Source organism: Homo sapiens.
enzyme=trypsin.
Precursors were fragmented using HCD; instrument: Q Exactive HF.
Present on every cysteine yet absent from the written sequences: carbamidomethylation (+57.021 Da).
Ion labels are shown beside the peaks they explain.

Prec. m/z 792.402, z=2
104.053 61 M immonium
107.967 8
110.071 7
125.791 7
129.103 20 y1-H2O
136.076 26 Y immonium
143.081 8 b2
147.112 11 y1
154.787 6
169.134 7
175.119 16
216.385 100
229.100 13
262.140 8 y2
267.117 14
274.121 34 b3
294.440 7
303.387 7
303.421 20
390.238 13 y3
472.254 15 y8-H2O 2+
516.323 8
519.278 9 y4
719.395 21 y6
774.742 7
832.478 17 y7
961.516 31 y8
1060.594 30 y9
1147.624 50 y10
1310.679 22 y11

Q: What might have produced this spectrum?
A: AAMYSVEITVEKDK 0.99

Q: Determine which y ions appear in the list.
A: y1, y2, y3, y4, y6, y7, y8, y9, y10 and y11.

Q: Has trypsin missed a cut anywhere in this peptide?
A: 1, C-terminal to K12.

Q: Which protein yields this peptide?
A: Paralemmin-1 (PALM, O75781), residues 167 to 180.

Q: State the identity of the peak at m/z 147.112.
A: Ion: y1. m/z: 147.112. Corresponds to the last residue (K), charge 1+.